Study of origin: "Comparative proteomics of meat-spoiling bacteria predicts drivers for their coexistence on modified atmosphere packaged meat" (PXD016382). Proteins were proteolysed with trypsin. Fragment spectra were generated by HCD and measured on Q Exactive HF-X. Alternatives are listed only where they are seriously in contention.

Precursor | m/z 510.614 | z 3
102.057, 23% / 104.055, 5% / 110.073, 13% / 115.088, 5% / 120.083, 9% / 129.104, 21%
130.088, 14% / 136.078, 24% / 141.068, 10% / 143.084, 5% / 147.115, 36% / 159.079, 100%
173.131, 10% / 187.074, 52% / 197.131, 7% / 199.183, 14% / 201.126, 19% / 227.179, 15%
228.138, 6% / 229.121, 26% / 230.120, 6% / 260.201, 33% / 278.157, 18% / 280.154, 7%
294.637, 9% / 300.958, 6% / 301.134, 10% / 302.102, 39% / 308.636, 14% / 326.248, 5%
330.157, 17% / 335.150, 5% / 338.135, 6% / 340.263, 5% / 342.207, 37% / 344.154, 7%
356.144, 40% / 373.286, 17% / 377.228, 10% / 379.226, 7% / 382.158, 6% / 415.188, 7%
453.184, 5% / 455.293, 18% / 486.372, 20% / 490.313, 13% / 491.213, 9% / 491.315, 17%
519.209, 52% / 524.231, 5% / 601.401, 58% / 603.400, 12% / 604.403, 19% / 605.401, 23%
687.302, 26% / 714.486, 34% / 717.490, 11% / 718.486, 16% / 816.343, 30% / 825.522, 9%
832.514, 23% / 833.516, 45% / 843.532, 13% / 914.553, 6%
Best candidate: SMHYPAEIDLILK [0.99]
PTMs: none
Bonds covered: 10 of 12
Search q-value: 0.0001
Source protein: DUF402 family protein (BTBSAS_260002, A0A1D2KWV4)
Residues: 130-142
Precursor neutral mass: 1528.820 Da
Annotation:
102.057, 23% = Imm-E / 104.055, 5% = Imm-M / 110.073, 13% = Imm-H / 115.088, 5% = unknown / 120.083, 9% = unknown / 129.104, 21% = y1-H2O
130.088, 14% = y1-NH3 / 136.078, 24% = Imm-Y / 141.068, 10% = unknown / 143.084, 5% = unknown / 147.115, 36% = y1 / 159.079, 100% = unknown
173.131, 10% = unknown / 187.074, 52% = unknown / 197.131, 7% = unknown / 199.183, 14% = unknown / 201.126, 19% = unknown / 227.179, 15% = unknown
228.138, 6% = unknown / 229.121, 26% = unknown / 230.120, 6% = unknown / 260.201, 33% = y2 / 278.157, 18% = unknown / 280.154, 7% = unknown
294.637, 9% = unknown / 300.958, 6% = unknown / 301.134, 10% = unknown / 302.102, 39% = unknown / 308.636, 14% = b5^2 / 326.248, 5% = unknown
330.157, 17% = unknown / 335.150, 5% = b6-H2O^2 / 338.135, 6% = b3-H2O / 340.263, 5% = internal-LIL / 342.207, 37% = internal-IDL / 344.154, 7% = b6^2
356.144, 40% = b3 / 373.286, 17% = y3 / 377.228, 10% = unknown / 379.226, 7% = unknown / 382.158, 6% = unknown / 415.188, 7% = unknown
453.184, 5% = unknown / 455.293, 18% = internal-IDLI / 486.372, 20% = y4 / 490.313, 13% = unknown / 491.213, 9% = a4 / 491.315, 17% = unknown
519.209, 52% = b4 / 524.231, 5% = unknown / 601.401, 58% = y5 / 603.400, 12% = unknown / 604.403, 19% = unknown / 605.401, 23% = unknown
687.302, 26% = b6 / 714.486, 34% = y6 / 717.490, 11% = unknown / 718.486, 16% = unknown / 816.343, 30% = b7 / 825.522, 9% = y7-H2O
832.514, 23% = unknown / 833.516, 45% = unknown / 843.532, 13% = y7 / 914.553, 6% = unknown